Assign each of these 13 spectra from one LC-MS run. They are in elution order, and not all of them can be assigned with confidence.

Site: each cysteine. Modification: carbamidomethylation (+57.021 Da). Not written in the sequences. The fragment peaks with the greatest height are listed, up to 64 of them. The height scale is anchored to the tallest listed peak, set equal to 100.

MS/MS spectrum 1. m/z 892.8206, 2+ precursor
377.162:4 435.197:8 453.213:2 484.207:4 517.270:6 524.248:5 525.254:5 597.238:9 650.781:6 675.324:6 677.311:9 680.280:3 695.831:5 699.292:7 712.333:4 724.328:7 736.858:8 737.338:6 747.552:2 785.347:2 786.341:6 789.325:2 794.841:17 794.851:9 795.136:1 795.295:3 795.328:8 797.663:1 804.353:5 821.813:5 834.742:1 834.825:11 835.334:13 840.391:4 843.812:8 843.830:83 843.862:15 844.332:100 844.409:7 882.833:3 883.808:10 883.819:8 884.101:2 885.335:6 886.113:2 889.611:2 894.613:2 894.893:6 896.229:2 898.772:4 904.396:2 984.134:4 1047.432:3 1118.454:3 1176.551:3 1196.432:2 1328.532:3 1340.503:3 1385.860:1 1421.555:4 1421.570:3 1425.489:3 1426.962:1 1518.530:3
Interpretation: HEVSASTQS(ph)T(ph)PAS(ph)SR
Reliability: 0.45
Alternatives: HEVSASTQS(ph)T(ph)PASS(ph)R, probability 0.40
The site of the modification is ambiguous.
Fragment annotation, taking the likeliest candidate: b4-H2O+ (435.20); b4+ (453.21); b5+ (524.25); y5+ (597.24); y6-H3PO4+ (680.28); b7+ (712.33); b8+ (840.39); precursor-H3PO4++ (843.83); precursor-H3PO4++ isotope (844.33); precursor-H2O++ (883.81); b13-H3PO4+ (1425.49); y13+ (1518.53)

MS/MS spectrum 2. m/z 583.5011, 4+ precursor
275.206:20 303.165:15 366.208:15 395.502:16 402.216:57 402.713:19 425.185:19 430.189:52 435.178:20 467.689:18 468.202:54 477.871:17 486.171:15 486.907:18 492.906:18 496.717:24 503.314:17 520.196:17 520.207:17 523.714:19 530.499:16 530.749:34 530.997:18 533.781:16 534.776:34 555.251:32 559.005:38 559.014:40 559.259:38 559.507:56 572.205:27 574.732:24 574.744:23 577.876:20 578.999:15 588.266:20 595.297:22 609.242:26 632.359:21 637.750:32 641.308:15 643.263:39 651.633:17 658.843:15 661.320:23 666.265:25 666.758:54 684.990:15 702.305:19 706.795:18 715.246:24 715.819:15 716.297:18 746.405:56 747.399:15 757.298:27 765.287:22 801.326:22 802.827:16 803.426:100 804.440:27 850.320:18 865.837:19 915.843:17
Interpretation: GGS(ph)PHHSDCKN(deam)GGGVGGGELDKK
Reliability: 0.90
Modified residues: phosphorylation on S3 and deamidation on N11
Chemical formula: C90H144N31O38PS
Cleavages seen: 10 of 22
Fragment annotation: y2+ (275.21); y8++ (402.22); y15+++ (492.91); y4+ (503.31); b6-H3PO4+ (555.25); precursor-H3PO4++++ (559.01); precursor-H3PO4++++ isotope (559.26); precursor-H3PO4++++ 2nd isotope (559.51); b10++ (572.21); precursor-H2O++++ (579.00); b12-H3PO4++ (609.24); y5+ (632.36); b13-H3PO4++ (637.75); y19+++ (651.63); y14++ (658.84); b14-H3PO4++ (666.27); b14++ (715.25); y7+ (746.41); b8-H3PO4+ (757.30); b18-H3PO4++ (801.33); y8+ (803.43); b18++ (850.32); b19-H3PO4++ (865.84)

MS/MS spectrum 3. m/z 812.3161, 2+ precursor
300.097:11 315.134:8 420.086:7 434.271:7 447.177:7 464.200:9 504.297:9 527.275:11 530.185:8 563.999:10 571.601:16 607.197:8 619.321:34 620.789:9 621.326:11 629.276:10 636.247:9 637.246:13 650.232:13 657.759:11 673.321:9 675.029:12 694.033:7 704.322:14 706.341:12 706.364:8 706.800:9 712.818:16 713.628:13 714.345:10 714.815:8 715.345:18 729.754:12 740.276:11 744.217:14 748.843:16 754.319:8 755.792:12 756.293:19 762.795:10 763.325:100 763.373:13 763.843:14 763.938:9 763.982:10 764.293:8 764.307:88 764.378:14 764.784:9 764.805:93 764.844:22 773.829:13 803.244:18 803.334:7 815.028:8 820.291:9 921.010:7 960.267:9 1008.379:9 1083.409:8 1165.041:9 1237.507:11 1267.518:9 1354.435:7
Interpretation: RLYADSDS(ph)GDDSDK
Reliability: 0.75
Alternatives: RLYADS(ph)DSGDDSDK, probability 0.10
The site of the modification is ambiguous.
Fragment annotation, taking the likeliest candidate: y4-NH3+ (447.18); y4+ (464.20); b4+ (504.30); b5+ (619.32); y6+ (636.25); precursor-H3PO4++ (763.33); y7+ (803.24); y8-H3PO4+ (820.29); y12+ (1354.44)

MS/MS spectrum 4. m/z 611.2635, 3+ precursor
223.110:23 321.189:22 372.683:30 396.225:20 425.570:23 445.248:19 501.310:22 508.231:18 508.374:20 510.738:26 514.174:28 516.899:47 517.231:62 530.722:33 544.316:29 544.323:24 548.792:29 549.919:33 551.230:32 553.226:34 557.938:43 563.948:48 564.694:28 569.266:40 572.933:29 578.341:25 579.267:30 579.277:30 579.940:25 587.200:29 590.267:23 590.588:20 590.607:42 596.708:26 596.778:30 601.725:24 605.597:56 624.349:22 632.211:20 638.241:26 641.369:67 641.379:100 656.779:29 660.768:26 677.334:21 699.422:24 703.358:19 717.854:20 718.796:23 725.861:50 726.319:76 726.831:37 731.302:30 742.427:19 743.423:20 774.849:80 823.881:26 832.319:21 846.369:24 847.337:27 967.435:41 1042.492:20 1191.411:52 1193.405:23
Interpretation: KEEEDESY(ph)TPVQAAR
Reliability: 0.75
Fragment annotation: y6++ (321.19); y4+ (445.25); y5+ (544.32); b9-H2O++ (587.20); precursor-NH3+++ (605.60); y6-NH3+ (624.35); y6+ (641.37); y7+ (742.43); b7+ (847.34); y8-H2O+ (967.44); b9+ (1191.41)

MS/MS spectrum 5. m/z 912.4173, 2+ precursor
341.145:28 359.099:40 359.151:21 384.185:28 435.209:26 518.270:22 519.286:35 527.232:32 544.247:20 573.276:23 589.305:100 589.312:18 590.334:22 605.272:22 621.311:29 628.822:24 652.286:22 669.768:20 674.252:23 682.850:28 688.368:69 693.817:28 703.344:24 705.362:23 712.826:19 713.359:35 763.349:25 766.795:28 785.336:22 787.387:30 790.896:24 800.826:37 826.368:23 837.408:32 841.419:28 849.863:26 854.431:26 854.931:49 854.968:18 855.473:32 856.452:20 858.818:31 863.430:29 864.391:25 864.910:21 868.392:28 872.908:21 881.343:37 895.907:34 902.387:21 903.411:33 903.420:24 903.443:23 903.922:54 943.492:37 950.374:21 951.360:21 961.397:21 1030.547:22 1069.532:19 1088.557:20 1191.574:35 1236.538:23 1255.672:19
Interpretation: AGTATSPAGS(ph)SPAVAGGTQR
Reliability: 0.35
Alternatives: AGTATS(ph)PAGSSPAVAGGTQR, probability 0.30; AGTAT(ph)SPAGSSPAVAGGTQR, probability 0.05
The site of the modification is ambiguous.
Fragment annotation, taking the likeliest candidate: b5-H2O+ (384.19); y5+ (518.27); y6+ (589.31); y7+ (688.37); y16-H3PO4++ (713.36); y9+ (856.45); precursor-H3PO4++ (863.43); y19-NH3++ (868.39); b10+ (881.34); precursor-H2O++ (903.41); precursor-NH3++ (903.92); y10+ (943.49); b11-H2O+ (950.37); y12-H3PO4+ (1069.53)

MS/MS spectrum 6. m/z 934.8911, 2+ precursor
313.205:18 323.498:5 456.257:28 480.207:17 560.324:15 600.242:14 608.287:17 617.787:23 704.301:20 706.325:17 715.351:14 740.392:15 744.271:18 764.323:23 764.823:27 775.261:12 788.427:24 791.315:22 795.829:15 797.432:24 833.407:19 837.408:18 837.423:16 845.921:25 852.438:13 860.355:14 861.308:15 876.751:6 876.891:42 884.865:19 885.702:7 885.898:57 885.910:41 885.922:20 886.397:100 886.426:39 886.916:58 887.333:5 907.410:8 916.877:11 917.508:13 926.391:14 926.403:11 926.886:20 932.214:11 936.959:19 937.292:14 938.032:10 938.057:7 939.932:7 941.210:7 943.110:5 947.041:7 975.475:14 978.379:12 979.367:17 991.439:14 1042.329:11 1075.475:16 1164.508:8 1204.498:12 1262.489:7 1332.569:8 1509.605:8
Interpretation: RRS(ph)GEQITSS(ph)PVS(ph)PK
Reliability: 0.50
Alternatives: RRS(ph)GEQITS(ph)SPVS(ph)PK, probability 0.25; RRSGEQIT(ph)SS(ph)PVS(ph)PK, probability 0.10; RRSGEQITS(ph)S(ph)PVS(ph)PK, probability 0.05
The site of the modification is ambiguous.
Fragment annotation, taking the likeliest candidate: b2+ (313.21); b3+ (480.21); y11-H3PO4++ (617.79); b13-H3PO4++ (764.32); b13-H3PO4++ isotope (764.82); y7+ (861.31); precursor-H3PO4++ (885.90); precursor-H3PO4++ isotope (886.40); b7+ (907.41); precursor-NH3++ (926.39); precursor-NH3++ isotope (926.89); b8-NH3+ (991.44); b10-H3PO4+ (1164.51); b10+ (1262.49); y11+ (1332.57)

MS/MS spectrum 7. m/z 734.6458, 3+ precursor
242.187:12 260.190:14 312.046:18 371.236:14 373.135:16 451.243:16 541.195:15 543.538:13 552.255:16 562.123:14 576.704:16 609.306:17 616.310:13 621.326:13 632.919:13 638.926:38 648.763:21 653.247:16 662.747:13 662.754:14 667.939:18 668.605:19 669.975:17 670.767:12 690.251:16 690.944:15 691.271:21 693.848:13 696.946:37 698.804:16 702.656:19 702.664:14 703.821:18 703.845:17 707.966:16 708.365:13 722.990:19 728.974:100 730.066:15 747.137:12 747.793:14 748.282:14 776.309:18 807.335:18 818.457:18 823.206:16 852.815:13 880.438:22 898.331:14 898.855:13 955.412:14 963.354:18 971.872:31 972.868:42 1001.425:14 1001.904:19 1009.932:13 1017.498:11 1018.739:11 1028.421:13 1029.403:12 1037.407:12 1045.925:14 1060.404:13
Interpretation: none found

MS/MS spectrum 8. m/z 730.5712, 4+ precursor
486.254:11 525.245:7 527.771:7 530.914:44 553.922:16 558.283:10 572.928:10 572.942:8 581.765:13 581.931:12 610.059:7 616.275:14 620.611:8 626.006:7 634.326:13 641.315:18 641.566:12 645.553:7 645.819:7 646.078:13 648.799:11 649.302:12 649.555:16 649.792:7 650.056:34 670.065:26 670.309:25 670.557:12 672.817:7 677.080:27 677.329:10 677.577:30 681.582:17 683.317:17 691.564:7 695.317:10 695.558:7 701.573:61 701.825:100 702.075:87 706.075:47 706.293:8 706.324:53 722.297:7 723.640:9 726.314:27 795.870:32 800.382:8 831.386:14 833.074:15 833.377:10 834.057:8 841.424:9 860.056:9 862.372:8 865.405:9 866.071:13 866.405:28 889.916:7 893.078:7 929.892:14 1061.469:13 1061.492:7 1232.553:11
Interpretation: SGT(ph)PPRQGSITS(ph)PQANEQSVT(ph)PQRR
Reliability: 0.10
Alternatives: SGT(ph)PPRQGSITS(ph)PQANEQS(ph)VTPQRR, probability 0.10; S(ph)GTPPRQGSITS(ph)PQANEQSVT(ph)PQRR, probability 0.05; S(ph)GTPPRQGSITS(ph)PQANEQS(ph)VTPQRR, probability 0.05
The site of the modification is ambiguous.
Fragment annotation, taking the likeliest candidate: y13+++ (530.91); b11++ (581.77); b12-H3PO4++ (616.28); y11-H3PO4++ (634.33); y22++++ (649.30); y22++++ isotope (649.56); y11++ (683.32); precursor-H3PO4++++ (706.08); precursor-H3PO4++++ isotope (706.32); precursor-NH3++++ (726.31); y13++ (795.87); y22+++ (865.41); y15++ (929.89); b10+ (1061.47)

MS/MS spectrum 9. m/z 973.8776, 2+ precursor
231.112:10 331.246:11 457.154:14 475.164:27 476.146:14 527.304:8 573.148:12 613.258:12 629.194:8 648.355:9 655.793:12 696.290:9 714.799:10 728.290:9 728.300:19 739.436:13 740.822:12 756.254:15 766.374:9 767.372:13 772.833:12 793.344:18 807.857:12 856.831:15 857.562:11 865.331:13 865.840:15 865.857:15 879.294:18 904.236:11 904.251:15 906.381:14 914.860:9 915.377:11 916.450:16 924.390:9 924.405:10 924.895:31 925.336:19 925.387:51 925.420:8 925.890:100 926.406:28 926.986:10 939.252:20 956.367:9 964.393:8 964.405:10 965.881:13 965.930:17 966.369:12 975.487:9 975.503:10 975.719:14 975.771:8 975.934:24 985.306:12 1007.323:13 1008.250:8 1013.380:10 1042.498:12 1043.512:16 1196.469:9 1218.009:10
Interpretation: DTSPDKGELVSDEEEDT(ph) isolated at M+1
Reliability: 0.30
Alternatives: DTSPDKGELVS(ph)DEEEDT isolated at M+1, probability 0.30
The site of the modification is ambiguous.
Fragment annotation, taking the likeliest candidate: y4-H3PO4+ (475.16); y4+ (573.15); y14-H3PO4++ (772.83); y15-NH3++ (856.83); y15++ (865.33); y15++ isotope (865.84); y7+ (904.25); precursor-H3PO4++ (924.39); precursor-H3PO4++ isotope (924.90); b9-H2O+ (925.42); b9-NH3+ (926.41); y8-H2O+ (985.31); b10+ (1042.50)

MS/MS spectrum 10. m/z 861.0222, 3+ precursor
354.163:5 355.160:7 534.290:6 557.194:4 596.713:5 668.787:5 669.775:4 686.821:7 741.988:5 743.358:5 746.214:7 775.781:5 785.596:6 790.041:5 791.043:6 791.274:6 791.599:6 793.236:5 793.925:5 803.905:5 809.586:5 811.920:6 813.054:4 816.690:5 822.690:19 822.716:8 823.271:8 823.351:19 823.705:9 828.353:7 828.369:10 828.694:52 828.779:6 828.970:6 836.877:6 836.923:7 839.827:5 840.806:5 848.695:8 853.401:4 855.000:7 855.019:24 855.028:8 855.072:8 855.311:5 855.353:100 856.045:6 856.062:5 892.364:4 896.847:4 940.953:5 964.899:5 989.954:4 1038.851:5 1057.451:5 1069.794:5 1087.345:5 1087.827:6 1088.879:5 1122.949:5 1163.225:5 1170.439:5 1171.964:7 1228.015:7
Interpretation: no peptide assigned

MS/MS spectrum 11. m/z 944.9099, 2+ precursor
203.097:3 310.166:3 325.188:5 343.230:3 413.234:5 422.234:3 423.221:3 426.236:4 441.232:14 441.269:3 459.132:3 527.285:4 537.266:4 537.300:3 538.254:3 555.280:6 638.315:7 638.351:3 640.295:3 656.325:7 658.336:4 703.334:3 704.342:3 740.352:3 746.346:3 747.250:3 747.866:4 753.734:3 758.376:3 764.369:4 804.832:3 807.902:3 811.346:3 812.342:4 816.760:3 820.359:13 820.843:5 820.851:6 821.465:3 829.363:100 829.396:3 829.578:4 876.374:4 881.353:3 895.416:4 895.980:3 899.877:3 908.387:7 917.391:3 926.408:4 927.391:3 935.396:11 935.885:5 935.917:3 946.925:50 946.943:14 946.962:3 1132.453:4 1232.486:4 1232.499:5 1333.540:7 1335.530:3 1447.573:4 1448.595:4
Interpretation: TEPINTTYSY(ph)TDFQK isolated at M+1
Reliability: 0.65
Alternatives: TEPINTTY(ph)SYTDFQK isolated at M+1, probability 0.25
The site of the modification is ambiguous.
Fragment annotation, taking the likeliest candidate: internal PIN (325.19); y3+ (422.23); b4-H2O+ (423.22); internal PINT (426.24); b4+ (441.23); a5+ (527.29); y4+ (537.27); b5-NH3+ (538.25); b5+ (555.28); y5+ (638.32); b6+ (656.33); b7-NH3+ (740.35); y13-H2O++ (820.36); y13-NH3++ (820.85); y13++ (829.36); y6+ (881.35); precursor-H3PO4++ (895.42); precursor-H2O++ (935.40); precursor-NH3++ (935.89); y9+ (1232.49); y10+ (1333.54); y11+ (1447.57)

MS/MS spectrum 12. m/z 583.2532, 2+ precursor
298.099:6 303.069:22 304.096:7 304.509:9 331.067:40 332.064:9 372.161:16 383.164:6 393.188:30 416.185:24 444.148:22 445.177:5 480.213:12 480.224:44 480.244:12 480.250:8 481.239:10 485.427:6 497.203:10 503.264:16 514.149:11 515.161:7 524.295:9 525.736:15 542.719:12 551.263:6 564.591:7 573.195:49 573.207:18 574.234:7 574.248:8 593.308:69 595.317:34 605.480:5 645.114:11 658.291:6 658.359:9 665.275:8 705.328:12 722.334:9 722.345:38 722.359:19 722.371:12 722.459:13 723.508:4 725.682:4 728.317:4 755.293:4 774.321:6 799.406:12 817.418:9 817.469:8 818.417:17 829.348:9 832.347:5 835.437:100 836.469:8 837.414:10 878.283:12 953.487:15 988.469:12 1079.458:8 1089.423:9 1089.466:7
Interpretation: SY(ph)LEISSMR
Reliability: 0.99
Modified residues: phosphorylation on Y2
Chemical formula: C46H77N12O19PS
Cleavages seen: 5 of 8
Specificity: one end was not made by the enzyme
Fragment annotation: a2+ (303.07); b2+ (331.07); y3+ (393.19); b3+ (444.15); y4+ (480.22); b4+ (573.20); precursor-H2O++ (574.25); y5+ (593.31); y6-NH3+ (705.33); y6+ (722.35); b6-H2O+ (755.29); y7-H2O+ (817.42); y7-NH3+ (818.42); y7+ (835.44)

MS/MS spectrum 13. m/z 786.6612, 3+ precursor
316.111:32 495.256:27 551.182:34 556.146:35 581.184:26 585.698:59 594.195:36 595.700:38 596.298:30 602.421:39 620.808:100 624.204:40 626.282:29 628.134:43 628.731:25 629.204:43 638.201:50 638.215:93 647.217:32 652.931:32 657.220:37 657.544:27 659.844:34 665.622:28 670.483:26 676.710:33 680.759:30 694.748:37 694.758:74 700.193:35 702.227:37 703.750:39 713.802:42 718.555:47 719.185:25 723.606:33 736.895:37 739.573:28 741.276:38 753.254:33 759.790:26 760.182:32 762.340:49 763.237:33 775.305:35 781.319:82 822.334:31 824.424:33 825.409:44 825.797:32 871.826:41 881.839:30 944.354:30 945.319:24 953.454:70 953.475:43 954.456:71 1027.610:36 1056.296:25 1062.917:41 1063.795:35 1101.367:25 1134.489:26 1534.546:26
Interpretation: EDACRDY(ph)QSSLEDLTFNSK
Reliability: 0.50
Fragment annotation: b3+ (316.11); y4+ (495.26); b8-NH3++ (551.18); b9-H2O++ (594.20); y5+ (596.30); y11++ (620.81); b10-NH3++ (638.20); b11-NH3++ (694.75); y7+ (824.42); b14++ (881.84); y8+ (953.45); y8+ isotope (954.46); b17++ (1062.92); b12+ (1534.55)

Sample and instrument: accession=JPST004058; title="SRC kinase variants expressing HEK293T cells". The sample was prepared from Homo sapiens. Sample conditions: strain: HEK293T; material: cell lysate; extract: TiO2 phosphopeptide enrichment. The proteins were cleaved with trypsin.